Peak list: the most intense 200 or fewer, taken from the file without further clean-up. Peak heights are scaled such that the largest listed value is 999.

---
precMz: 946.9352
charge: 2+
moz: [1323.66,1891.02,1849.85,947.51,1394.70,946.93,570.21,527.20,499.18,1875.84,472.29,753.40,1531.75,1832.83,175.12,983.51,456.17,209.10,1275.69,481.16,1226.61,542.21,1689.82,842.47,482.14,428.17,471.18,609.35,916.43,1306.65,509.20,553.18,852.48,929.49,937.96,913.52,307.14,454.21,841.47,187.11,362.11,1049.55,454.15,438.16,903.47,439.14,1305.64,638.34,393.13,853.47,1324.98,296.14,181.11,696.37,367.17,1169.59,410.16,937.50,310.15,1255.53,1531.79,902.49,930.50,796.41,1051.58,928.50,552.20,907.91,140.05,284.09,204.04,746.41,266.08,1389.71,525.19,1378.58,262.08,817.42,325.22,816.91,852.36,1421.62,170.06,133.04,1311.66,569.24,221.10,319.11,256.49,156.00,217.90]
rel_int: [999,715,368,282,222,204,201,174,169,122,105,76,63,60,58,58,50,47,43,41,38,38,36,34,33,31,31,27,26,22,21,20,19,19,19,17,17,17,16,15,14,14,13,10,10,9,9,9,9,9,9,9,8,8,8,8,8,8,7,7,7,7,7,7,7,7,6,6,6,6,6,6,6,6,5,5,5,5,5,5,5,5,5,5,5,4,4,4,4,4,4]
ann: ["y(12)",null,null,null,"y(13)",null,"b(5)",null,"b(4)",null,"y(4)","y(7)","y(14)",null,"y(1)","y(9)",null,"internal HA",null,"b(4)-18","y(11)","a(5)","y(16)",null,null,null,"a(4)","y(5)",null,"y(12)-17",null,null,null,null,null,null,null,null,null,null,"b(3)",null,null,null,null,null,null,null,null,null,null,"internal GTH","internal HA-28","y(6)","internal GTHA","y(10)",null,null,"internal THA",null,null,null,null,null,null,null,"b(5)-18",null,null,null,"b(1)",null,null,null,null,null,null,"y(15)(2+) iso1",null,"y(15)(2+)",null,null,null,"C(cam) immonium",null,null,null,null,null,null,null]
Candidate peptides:
* (+43.01)-C(+57.02)GTHAPGWMVGSHPSLR | 0.85
* something unlisted | 0.15
PTMs: carbamylation on the N-terminus and carbamidomethylation on C1
Monoisotopic mass: 1891.8570 Da
Bonds covered: 13 of 16
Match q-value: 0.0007
Neutral mass: 1891.856 Da
Order taken from the database: M9-V10, P14-L16

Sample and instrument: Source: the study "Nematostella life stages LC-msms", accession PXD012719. Species sampled: Nematostella vectensis. Digestion of the proteins employed trypsin. Data acquired on Q Exactive. Fragment peaks have been charge-reduced to 1+ wherever their charge could be determined.